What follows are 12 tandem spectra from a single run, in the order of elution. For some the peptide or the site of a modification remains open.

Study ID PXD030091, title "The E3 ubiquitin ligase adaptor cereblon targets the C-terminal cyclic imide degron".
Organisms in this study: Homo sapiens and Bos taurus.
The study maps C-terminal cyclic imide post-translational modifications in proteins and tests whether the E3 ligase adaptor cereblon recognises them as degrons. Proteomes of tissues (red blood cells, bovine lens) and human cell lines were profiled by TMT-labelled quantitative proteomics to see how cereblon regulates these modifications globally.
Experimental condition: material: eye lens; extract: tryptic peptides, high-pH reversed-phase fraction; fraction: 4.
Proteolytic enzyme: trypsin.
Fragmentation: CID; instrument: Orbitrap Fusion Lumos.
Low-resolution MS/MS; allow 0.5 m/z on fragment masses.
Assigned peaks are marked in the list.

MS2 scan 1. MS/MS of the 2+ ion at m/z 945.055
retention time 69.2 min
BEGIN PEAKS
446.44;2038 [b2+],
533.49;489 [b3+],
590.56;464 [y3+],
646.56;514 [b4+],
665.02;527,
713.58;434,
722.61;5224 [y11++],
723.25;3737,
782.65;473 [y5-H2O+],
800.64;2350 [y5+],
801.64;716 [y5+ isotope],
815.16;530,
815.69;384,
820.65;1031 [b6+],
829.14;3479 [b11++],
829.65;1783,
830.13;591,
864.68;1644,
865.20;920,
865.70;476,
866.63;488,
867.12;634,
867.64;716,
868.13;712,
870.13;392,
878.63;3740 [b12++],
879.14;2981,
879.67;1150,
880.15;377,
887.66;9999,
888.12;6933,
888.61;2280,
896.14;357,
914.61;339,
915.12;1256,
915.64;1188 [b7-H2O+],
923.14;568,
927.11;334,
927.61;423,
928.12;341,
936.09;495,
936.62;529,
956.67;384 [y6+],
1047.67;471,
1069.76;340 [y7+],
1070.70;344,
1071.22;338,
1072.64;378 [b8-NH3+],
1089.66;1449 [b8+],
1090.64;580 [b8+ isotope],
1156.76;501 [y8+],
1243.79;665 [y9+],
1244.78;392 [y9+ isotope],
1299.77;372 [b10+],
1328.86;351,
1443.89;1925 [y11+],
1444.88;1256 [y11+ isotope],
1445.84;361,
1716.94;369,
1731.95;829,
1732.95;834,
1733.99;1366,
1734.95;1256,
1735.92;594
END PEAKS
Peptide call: [+229.1629]-TDSLSSLRPIK[+229.1629]VD
Confidence: high, 99%
Not ruled out: none in contention

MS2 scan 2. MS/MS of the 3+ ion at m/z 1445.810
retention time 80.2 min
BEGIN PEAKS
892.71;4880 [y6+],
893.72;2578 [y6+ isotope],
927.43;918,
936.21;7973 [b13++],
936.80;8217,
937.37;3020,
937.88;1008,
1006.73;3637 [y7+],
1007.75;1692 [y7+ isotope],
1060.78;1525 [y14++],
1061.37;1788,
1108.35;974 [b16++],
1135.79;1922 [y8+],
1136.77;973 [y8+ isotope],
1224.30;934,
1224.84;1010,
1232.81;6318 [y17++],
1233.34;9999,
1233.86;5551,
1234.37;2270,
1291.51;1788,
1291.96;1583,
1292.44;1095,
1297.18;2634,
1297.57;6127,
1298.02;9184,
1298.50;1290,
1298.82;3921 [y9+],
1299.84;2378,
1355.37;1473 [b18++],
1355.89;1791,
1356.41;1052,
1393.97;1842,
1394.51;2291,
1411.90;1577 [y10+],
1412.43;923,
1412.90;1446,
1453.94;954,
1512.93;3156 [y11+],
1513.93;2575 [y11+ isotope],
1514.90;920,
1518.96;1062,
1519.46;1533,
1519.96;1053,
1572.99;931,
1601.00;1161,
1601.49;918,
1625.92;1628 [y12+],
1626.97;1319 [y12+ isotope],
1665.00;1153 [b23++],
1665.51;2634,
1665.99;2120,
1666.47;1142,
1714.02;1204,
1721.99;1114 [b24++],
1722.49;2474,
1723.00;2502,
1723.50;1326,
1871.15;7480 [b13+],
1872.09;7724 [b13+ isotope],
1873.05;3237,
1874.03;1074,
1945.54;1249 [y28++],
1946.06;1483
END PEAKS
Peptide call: [+229.1629]-TDSLSSLRPIK[+229.1629]VDSQEHK[+229.1629]ITLYENPNFTGK[+229.1629] via the M+1 peak
Confidence: low, 40%
Not ruled out: [+229.1629]-TDSLSSLRPIK[+229.1629]VDSQ[+0.9840]EHK[+229.1629]ITLYENPNFTGK[+229.1629], very low, 35%
Either deamidation, or the instrument picked a heavier isotope.

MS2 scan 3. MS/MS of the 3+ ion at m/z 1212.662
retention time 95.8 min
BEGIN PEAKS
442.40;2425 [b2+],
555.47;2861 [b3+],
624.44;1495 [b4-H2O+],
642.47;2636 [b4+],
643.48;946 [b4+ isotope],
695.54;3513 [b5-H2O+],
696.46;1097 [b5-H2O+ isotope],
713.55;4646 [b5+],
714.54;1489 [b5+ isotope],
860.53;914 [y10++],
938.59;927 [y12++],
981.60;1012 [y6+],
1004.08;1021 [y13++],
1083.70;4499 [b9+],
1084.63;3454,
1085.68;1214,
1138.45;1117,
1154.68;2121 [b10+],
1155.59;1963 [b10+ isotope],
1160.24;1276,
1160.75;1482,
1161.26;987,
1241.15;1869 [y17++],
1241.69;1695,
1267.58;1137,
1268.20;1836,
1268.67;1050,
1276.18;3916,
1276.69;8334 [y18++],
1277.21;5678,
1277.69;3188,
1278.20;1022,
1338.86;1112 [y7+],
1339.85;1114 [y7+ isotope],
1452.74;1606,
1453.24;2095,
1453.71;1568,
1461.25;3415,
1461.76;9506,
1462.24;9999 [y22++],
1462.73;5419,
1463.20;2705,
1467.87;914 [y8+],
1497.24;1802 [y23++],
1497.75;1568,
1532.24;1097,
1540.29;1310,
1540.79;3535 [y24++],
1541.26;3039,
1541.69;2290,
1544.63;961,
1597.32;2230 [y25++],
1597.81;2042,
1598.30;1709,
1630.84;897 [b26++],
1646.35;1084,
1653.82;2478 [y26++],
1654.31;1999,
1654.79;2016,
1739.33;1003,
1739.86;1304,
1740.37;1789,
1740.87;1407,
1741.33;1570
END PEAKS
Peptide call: [+229.1629]-VIISAPSADAPMFVMGVN[+0.9840]HEK[+229.1629]YNNTLK[+229.1629] via the M+1 peak
Confidence: fairly high, 85%
Not ruled out: none in contention

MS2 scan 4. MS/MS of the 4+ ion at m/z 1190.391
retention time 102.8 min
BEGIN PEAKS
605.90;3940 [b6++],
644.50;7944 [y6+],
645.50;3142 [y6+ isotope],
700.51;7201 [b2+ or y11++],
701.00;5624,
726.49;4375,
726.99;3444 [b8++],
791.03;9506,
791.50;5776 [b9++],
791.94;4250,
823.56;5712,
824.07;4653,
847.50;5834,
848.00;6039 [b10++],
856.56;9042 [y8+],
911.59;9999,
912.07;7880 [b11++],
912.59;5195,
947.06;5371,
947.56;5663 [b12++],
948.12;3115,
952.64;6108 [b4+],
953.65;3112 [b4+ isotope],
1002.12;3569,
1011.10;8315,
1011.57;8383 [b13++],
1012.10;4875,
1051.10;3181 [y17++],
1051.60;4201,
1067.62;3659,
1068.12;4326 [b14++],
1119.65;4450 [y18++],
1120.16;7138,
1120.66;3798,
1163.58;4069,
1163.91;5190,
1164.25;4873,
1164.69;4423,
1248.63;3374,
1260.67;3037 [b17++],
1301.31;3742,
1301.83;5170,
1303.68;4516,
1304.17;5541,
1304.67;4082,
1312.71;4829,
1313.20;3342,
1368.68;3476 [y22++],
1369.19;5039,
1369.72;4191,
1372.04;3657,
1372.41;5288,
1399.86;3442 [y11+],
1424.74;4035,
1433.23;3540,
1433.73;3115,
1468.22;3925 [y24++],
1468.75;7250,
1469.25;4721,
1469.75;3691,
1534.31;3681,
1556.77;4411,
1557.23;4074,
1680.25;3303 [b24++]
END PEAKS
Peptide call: [+229.1629]-K[+229.1629]LHDEEIQ[+0.9840]ELQAQIQEQHVQIDMDVSK[+229.1629]PDLTAALR via the M+1 peak
Confidence: very low, 20%
Not ruled out: [+229.1629]-K[+229.1629]LHDEEIQELQAQIQEQ[+0.9840]HVQIDMDVSK[+229.1629]PDLTAALR via the M+1 peak, very low, 20%; [+229.1629]-K[+229.1629]LHDEEIQELQAQ[+0.9840]IQEQHVQIDMDVSK[+229.1629]PDLTAALR via the M+1 peak, very low, 15%; [+229.1629]-K[+229.1629]LHDEEIQELQ[+0.9840]AQIQEQHVQIDMDVSK[+229.1629]PDLTAALR via the M+1 peak, very low, 10%

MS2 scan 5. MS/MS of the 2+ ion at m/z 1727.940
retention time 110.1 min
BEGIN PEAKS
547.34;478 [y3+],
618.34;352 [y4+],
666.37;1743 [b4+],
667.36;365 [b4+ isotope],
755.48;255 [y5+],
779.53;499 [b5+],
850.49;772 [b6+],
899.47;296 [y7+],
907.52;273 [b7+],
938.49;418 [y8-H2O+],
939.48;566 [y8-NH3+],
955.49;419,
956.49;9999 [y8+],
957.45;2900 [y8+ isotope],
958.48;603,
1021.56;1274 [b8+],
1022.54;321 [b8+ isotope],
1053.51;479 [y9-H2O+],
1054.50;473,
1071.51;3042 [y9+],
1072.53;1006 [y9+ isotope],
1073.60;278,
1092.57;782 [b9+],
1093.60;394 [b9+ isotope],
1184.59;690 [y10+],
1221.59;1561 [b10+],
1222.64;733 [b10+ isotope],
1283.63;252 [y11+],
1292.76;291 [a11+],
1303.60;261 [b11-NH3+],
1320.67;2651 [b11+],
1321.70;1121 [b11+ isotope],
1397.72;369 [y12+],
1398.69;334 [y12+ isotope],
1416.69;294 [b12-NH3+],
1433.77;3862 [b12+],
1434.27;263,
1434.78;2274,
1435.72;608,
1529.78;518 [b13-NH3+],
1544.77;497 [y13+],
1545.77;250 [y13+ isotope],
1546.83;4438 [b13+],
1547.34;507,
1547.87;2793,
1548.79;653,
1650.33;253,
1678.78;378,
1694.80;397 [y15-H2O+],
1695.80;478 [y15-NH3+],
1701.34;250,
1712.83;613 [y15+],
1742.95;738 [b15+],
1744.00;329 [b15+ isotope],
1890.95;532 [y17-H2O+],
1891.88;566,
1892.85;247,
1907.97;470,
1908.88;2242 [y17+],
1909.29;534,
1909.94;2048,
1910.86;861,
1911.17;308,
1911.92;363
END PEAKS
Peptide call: [+229.1629]-HIADLAGNAEVILPVPAFNVIN[+0.9840]GGSHAGNK[+229.1629]
Confidence: high, 98%
Not ruled out: none in contention

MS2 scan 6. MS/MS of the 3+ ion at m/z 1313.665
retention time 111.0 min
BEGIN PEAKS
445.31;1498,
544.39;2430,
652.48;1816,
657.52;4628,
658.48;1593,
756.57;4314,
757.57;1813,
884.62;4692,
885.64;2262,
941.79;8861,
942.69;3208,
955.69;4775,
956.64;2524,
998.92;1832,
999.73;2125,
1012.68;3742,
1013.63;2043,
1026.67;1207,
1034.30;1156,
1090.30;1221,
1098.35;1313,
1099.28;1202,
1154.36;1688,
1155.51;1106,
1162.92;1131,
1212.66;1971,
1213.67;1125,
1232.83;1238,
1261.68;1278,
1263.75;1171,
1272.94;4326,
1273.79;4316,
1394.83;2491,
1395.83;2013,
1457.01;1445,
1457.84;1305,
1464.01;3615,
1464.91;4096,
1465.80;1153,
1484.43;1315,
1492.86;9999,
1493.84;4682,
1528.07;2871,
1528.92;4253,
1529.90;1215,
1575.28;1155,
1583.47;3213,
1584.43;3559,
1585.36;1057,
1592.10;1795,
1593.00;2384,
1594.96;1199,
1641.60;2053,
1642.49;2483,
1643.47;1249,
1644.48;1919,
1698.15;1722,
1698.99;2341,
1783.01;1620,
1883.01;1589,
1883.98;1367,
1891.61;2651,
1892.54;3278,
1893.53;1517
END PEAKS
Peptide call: none found

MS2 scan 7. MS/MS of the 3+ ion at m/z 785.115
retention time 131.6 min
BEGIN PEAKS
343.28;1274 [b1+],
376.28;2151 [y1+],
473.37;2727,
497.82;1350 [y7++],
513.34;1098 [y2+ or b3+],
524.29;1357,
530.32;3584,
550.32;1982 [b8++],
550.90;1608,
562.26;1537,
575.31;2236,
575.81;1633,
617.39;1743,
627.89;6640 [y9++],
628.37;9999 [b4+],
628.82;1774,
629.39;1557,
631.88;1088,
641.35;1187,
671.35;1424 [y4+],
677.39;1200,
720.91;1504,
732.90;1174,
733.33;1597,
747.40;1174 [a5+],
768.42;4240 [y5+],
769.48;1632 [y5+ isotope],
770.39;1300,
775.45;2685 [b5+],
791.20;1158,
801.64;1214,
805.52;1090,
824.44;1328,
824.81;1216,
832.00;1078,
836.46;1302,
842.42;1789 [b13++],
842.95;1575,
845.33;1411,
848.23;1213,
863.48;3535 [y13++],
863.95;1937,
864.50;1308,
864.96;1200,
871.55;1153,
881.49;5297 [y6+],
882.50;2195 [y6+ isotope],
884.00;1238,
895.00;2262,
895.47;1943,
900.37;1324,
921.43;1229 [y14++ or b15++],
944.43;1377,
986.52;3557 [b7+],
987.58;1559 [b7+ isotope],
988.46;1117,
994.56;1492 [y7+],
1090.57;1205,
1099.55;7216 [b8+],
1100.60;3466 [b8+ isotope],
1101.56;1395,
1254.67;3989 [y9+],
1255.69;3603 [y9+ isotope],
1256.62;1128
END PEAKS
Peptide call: [+229.1629]-LGLDFPNLPYLID[-18.0106]GTHK[+229.1629]
Confidence: fairly high, 85%
Not ruled out: none in contention

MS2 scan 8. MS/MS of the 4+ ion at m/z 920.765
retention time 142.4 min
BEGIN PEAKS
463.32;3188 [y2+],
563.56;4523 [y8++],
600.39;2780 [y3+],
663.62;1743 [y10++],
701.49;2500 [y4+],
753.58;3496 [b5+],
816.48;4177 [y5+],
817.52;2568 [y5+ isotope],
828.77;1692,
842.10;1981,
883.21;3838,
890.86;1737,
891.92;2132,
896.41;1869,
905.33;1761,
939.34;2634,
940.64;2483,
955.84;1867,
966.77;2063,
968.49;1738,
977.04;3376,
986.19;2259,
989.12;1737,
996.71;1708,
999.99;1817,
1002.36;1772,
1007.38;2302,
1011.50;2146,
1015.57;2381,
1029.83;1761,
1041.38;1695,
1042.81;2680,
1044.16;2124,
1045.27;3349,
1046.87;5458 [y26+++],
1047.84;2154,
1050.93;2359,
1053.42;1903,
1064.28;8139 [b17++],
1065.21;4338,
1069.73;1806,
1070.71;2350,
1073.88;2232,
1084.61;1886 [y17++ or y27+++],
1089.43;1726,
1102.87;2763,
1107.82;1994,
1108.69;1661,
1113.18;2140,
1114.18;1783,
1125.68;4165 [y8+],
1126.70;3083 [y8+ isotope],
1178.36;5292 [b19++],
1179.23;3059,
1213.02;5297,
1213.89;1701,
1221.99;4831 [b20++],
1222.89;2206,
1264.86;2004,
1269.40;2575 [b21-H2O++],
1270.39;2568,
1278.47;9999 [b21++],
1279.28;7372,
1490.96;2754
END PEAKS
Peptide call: [+229.1629]-ISLPLPNFSSLNLRETN[+0.9840]LDSLPLVDTHSK[+229.1629]
Confidence: very low, 35%
Not ruled out: [+229.1629]-ISLPLPN[+0.9840]FSSLNLRETNLDSLPLVDTHSK[+229.1629], very low, 25%; [+229.1629]-ISLPLPNFSSLN[+0.9840]LRETNLDSLPLVDTHSK[+229.1629], very low, 20%; [+229.1629]-ISLPLPNFSSLNLR[+0.9840]ETNLDSLPLVDTHSK[+229.1629], very low, 5%
The site of the modification is ambiguous.

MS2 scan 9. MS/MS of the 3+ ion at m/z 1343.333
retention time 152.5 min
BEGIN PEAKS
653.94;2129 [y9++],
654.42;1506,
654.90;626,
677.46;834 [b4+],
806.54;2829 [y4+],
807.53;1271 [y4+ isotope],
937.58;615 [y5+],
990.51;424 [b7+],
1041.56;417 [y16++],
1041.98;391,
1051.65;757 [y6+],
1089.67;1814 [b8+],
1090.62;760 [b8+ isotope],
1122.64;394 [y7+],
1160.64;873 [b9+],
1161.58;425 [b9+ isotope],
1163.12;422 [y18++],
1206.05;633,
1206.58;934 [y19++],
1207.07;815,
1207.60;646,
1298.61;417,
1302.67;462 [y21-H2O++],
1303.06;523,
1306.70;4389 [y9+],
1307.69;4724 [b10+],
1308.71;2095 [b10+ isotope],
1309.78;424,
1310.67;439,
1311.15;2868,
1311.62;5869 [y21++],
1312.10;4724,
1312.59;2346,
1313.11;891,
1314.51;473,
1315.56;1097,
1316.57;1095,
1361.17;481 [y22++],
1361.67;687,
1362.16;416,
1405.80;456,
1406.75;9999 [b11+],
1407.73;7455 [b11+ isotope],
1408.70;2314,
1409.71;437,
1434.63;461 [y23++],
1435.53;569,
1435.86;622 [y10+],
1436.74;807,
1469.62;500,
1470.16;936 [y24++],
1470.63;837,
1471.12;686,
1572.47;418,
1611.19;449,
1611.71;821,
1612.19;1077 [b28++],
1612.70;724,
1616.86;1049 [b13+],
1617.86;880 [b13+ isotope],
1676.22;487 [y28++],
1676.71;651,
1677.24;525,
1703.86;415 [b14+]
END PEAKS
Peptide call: [+229.1629]-IGYNPDTVAFVPISGWN[+0.9840]GDDMLEPSANMPWFK[+229.1629]
Confidence: low, 60%
Not ruled out: [+229.1629]-IGYNPDTVAFVPISGWNGDDMLEPSANMPWFK[+229.1629] via the M+1 peak, very low, 20%
Either deamidation, or the instrument picked a heavier isotope.

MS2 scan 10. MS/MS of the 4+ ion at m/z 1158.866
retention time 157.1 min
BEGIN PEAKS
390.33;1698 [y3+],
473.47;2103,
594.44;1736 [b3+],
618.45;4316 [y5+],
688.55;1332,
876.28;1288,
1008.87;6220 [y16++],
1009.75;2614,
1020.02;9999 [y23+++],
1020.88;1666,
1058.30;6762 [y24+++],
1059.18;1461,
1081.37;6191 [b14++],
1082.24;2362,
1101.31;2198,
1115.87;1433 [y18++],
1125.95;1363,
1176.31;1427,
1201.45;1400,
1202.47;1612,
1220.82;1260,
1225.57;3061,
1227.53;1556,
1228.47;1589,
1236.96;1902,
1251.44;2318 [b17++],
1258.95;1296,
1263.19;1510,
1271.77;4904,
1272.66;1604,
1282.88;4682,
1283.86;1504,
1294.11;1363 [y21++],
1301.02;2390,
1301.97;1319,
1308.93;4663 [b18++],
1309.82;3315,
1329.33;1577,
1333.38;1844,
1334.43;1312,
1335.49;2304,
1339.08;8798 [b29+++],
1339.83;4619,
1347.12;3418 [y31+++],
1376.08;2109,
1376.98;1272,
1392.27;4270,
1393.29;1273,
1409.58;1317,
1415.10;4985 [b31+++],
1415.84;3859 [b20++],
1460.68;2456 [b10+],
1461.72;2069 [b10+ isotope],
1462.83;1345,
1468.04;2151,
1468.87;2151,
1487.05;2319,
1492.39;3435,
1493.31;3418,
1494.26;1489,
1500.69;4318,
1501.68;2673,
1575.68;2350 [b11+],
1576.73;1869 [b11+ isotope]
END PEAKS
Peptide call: [+229.1629]-NYSPYYNTIDDLK[+229.1629]DQIVDLTVGNNK[+229.1629]TLLDIDNTR via the M+1 peak
Confidence: medium, 70%
Not ruled out: [+229.1629]-NYSPYYNTIDDLK[+229.1629]DQIVDLTVGN[+0.9840]NK[+229.1629]TLLDIDNTR, very low, 5%

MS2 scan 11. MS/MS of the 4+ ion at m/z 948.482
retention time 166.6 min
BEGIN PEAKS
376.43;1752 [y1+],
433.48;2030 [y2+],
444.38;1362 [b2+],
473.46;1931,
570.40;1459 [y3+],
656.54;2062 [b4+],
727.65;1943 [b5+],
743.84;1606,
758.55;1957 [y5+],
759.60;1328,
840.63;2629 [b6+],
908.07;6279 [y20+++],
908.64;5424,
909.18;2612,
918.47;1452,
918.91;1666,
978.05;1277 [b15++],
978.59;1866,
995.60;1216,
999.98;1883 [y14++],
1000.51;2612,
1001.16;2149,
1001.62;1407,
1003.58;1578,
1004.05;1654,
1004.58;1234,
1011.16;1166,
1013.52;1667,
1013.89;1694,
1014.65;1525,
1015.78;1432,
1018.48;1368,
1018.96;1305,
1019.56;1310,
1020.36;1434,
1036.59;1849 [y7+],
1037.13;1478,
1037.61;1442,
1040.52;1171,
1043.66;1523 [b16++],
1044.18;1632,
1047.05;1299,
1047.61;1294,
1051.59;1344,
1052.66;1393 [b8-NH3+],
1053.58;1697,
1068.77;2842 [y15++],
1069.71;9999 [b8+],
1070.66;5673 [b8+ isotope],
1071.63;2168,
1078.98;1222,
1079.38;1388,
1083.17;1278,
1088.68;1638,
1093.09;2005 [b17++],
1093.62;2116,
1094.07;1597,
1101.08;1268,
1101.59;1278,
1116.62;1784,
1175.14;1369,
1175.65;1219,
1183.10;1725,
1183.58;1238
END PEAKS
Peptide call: [+229.1629]-VDIVAINDPFIDLHYMVYMFQYDSTHGK[+229.1629] via the M+1 peak
Confidence: medium, 75%
Not ruled out: [+229.1629]-VDIVAIN[+0.9840]DPFIDLHYMVYMFQYDSTHGK[+229.1629], very low, 5%; [+229.1629]-VDIVAINDPFIDLHYMVYMFQ[+0.9840]YDSTHGK[+229.1629], very low, 5%

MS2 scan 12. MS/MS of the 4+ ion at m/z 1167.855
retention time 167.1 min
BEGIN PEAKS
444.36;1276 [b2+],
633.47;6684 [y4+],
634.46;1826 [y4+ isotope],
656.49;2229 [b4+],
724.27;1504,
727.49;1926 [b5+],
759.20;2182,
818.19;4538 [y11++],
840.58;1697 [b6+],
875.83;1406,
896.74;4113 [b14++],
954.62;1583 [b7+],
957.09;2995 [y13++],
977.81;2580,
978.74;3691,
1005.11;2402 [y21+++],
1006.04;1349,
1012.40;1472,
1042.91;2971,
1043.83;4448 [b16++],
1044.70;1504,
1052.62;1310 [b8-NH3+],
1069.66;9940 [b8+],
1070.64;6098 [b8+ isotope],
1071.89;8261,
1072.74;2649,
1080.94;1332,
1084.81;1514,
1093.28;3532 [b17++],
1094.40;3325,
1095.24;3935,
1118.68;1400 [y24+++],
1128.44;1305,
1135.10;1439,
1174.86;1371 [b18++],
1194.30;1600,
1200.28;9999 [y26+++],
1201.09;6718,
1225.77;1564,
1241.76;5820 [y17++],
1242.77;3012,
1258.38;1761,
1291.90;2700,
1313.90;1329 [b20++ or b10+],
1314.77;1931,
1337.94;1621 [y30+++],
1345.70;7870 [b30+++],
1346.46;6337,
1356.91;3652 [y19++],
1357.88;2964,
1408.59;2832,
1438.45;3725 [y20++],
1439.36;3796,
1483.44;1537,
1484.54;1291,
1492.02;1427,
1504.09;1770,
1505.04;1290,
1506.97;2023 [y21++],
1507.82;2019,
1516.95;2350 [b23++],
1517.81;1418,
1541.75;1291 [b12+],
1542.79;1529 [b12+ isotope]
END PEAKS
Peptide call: [+229.1629]-VDIVAINDPFIDLHYMVYMFQYDSTHGK[+229.1629]FN[+0.9840]GTVK[+229.1629] via the M+2 peak
Confidence: fairly high, 90%
Not ruled out: none in contention